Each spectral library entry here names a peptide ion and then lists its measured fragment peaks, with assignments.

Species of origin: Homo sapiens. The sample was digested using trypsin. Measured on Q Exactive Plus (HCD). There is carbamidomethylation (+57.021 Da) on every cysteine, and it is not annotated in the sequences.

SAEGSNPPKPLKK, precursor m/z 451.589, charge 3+
101.071 3 | 102.055 17 = imm. E | 115.086 11 | 129.102 35 = y1-H2O | 130.086 8 = y1-NH3 |
131.081 100 = a2 | 143.081 15 | 147.112 18 = y1 | 159.076 55 = b2 | 173.092 11 = AE-CO internal |
175.118 22 | 187.071 3 = EG internal | 201.087 11 = AE internal | 202.083 3 = SN internal | 214.116 5 |
218.149 3 | 272.125 3 | 312.177 4 | 323.205 3 = PPK internal | 343.203 13 |
370.137 3 | 404.275 9 = y7 2+ | 419.238 6 | 460.251 3 | 485.338 7 = y4 |
533.327 15 = y10 2+ | 543.255 3 | 560.298 10 | 570.258 9 | 588.836 9 = y11-H2O 2+ |
589.339 10 = y11-H2O 2+ M+1 | 597.845 14 = y11 2+ | 633.359 3 = y12 2+ | 661.435 5 = PPKPLK internal | 671.307 6 |
689.339 3 | 710.486 6 = y6 | 760.378 9 | 807.544 18 = y7 | 808.538 7
How sure: very strong

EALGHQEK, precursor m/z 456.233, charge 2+
67.537 25 | 67.541 17 | 70.066 28 | 72.081 6 | 74.061 10 |
84.045 11 = imm. E-H2O | 84.081 78 = imm. K-NH3 | 86.097 70 = imm. L/I | 101.071 8 = imm. Q | 102.055 8 = a1 |
104.053 40 | 110.072 31 = imm. H | 127.050 9 | 129.102 100 = y1-H2O | 130.087 22 = y1-NH3 |
147.113 24 = y1 | 173.092 25 = a2 | 175.119 29 | 201.087 11 = b2 | 225.098 25 |
299.650 8 = y5 2+ | 356.194 29 = y6 2+ | 379.183 7 | 392.212 8 | 404.216 7 = y3 |
447.228 62 = precursor-H2O 2+ | 541.280 7 = y4 | 566.270 8 | 598.290 20 = y5 | 711.373 8 = y6 |
731.204 11
How sure: very strong